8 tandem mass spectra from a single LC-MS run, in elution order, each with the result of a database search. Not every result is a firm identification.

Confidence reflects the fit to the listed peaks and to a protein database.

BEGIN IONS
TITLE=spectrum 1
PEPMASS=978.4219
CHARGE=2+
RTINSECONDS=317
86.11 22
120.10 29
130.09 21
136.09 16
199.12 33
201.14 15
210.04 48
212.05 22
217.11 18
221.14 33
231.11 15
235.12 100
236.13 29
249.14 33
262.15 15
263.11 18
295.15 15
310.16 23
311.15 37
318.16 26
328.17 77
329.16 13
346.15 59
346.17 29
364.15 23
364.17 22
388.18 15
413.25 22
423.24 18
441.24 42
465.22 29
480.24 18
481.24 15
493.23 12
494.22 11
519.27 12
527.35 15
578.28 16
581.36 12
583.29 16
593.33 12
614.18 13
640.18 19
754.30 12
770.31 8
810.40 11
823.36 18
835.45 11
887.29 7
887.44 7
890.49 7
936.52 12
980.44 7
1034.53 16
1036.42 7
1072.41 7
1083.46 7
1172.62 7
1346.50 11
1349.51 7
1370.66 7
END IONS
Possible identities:
  SFEEC[Carbamidomethyl]AVFYTDADFVR	55%
Neutral mass: 1954.829 Da
Interpreted peaks:
235.12 → b_2
364.15 → b_3
493.23 → b_4
1349.51 → b_11
519.27 → y_4-17
217.11 → b_2-18
346.15 → b_3-18
465.22 → a_4
823.36 → b_7 or y_7
120.10 → immonium F
136.09 → immonium Y

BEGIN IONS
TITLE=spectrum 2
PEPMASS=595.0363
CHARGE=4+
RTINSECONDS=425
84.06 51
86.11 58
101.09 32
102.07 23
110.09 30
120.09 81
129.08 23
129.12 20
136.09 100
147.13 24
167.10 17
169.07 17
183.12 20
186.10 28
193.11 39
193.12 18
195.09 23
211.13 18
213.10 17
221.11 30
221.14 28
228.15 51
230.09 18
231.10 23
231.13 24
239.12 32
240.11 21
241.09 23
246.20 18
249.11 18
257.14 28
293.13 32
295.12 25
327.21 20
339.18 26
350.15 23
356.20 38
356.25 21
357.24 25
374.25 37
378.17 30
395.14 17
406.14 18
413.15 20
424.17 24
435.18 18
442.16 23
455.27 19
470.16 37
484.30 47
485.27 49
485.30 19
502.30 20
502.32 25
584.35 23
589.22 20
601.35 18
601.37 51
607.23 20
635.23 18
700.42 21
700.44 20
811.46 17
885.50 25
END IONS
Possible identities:
  THAYQQRYKAFDLTLFSC[Carbamidomethyl]K	35%
Neutral mass: 2376.116 Da
Interpreted peaks:
147.13 → y_1
239.12 → b_2
885.50 → b_7
589.22 → b_9^2
129.08 → y_1-18
221.11 → b_2-18
455.27 → b_4-18
584.35 → b_5-17
211.13 → a_2
601.35 → b_5 or y_10^2
86.11 → immonium L/I
110.09 → immonium H
120.09 → immonium F
136.09 → immonium Y

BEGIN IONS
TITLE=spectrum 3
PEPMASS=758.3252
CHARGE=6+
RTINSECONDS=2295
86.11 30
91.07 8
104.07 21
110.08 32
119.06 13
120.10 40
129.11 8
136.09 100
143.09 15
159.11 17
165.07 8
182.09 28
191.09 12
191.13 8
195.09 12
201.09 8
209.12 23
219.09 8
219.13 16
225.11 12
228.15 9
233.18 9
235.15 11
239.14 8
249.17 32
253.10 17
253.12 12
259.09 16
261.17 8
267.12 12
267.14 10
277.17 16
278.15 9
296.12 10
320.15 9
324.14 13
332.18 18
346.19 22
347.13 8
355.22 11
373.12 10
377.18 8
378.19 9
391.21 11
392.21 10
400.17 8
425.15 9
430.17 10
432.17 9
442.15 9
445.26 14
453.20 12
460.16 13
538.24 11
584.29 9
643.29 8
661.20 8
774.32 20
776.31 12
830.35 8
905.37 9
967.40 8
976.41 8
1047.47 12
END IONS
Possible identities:
  EM[Oxidation]NSSNLYMSMSSWC[Carbamidomethyl]YTHSLDGAGLFLFDHAAEEYEHAK	60%
Neutral mass: 4543.908 Da
Interpreted peaks:
355.22 → y_3
776.31 → y_6
905.37 → y_7
453.20 → y_7^2
976.41 → y_8
1047.47 → y_9
277.17 → b_2
391.21 → b_3
129.11 → y_1-18
201.09 → y_2-17
259.09 → b_2-18
373.12 → b_3-18
460.16 → b_4-18
661.20 → b_6-18
249.17 → a_2
774.32 → b_7-18 or y_21^3
86.11 → immonium L/I
104.07 → immonium M
110.08 → immonium H
120.10 → immonium F
136.09 → immonium Y
159.11 → immonium W

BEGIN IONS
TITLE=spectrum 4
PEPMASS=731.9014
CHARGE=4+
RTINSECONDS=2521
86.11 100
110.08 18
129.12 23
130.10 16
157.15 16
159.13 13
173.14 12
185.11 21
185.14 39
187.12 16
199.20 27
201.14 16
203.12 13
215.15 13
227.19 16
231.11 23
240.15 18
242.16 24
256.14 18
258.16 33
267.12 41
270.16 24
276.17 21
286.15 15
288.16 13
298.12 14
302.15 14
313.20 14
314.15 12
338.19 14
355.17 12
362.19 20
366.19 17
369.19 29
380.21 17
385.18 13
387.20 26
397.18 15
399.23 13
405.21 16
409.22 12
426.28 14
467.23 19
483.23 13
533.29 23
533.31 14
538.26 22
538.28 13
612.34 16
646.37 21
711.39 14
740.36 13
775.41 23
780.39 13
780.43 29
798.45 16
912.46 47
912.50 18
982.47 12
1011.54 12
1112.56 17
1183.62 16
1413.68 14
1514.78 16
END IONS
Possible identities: unidentified
Neutral mass: 2923.576 Da

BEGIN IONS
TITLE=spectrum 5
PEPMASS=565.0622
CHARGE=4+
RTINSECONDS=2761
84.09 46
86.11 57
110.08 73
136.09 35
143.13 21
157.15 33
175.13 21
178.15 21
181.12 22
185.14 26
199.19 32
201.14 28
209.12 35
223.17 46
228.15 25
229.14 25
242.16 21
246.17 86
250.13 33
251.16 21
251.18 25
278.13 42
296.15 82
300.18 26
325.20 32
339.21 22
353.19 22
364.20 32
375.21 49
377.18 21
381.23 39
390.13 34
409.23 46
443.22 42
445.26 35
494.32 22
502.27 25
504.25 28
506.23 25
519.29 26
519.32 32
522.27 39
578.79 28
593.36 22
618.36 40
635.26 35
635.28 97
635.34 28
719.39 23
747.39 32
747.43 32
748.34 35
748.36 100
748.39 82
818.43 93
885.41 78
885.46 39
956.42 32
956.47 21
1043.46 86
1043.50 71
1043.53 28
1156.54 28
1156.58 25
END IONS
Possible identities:
  SLEDFLGQEHLIGKDAPLFK	60%
  SLEDFIGQEHLIGKDAPLFK	30%
Neutral mass: 2256.220 Da
Interpreted peaks for the leading candidate:
504.25 → y_4
818.43 → y_7
748.36 → y_13^2
201.14 → b_2
445.26 → b_4
353.19 → b_6^2
1156.54 → b_10
578.79 → b_10^2
635.28 → b_11^2
86.11 → immonium L/I
110.08 → immonium H

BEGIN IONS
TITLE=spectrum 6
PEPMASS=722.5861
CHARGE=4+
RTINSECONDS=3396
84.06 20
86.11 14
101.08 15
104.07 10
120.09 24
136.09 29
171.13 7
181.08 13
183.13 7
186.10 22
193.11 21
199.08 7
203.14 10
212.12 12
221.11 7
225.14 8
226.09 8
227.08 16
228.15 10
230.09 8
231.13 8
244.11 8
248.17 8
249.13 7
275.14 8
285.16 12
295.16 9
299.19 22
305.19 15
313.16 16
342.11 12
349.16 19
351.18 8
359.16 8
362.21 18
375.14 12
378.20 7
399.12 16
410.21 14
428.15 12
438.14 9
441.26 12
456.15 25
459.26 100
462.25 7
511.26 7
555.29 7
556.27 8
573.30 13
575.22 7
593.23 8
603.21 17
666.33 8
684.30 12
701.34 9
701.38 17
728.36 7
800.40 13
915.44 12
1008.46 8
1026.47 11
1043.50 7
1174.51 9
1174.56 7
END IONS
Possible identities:
  ISC[Carbamidomethyl]KASGYTFTDYYM[Oxidation]NWVKQSHGK	35%
Neutral mass: 2886.315 Da
Interpreted peaks:
171.13 → y_3^2
428.15 → y_4
556.27 → y_5
684.30 → y_6
186.10 → y_2-18
410.21 → y_4-18
183.13 → b_2-18
666.33 → b_12^2 or y_6-18
86.11 → immonium L/I
120.09 → immonium F
136.09 → immonium Y

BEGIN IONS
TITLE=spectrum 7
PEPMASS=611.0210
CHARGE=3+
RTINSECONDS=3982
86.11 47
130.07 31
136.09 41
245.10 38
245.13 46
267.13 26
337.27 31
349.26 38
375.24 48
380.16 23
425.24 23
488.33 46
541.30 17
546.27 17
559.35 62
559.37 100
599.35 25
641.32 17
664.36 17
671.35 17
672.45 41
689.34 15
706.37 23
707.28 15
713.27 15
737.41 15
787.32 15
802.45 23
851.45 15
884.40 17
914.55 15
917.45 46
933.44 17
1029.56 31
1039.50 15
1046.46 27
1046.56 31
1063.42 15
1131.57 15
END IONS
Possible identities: no peptide assigned
Neutral mass: 1830.041 Da

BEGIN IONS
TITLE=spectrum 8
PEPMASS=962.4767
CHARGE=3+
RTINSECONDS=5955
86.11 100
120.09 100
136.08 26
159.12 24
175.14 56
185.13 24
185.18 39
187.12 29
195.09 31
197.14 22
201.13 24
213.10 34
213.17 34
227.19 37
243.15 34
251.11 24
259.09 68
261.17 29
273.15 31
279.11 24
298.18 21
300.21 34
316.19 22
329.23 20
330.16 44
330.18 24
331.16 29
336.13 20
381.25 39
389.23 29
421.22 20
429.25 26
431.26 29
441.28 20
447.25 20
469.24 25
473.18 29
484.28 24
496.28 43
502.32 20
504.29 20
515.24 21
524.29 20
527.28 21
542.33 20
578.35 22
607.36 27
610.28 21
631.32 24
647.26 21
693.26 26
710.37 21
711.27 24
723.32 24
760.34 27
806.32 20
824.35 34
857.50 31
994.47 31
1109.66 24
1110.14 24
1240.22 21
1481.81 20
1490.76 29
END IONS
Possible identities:
  VM[Oxidation]TQEETGQTLIGGMGELHLEIIVDR	85%
  VMTQEETGQTLIGGM[Oxidation]GELHLEIIVDR	5%
Chemical formula: C122H205N33O43S2
Theoretical neutral mass: 2884.4310 Da
Explained intensity: 25%
Backbone bonds with an ion: 7 of 25
Species: Helicobacter pylori
Neutral mass: 2884.408 Da
Residues the ladder does not order: V1-G13, G14-M15, G16-L18, L20-I22, V24-D25
Interpreted peaks for the leading candidate:
175.14 → y_1
389.23 → y_3
195.09 → y_3^2
502.32 → y_4
857.50 → y_7
429.25 → y_7^2
994.47 → y_8
647.26 → y_11^2
1481.81 → y_13
273.15 → y_2-17
484.28 → y_4-18
330.16 → b_3-18
1240.22 → b_23-18^2
86.11 → immonium L/I

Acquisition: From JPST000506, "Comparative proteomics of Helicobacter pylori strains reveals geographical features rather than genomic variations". Bacterial cell lysates digested with trypsin, with phosphopeptide analysis; LC-MS/MS on Q Exactive and TripleTOF 5600 instruments. Sample details: organism: Helicobacter pylori. For digestion, trypsin was used. Fragment masses are of low resolution, good to about 0.5 m/z.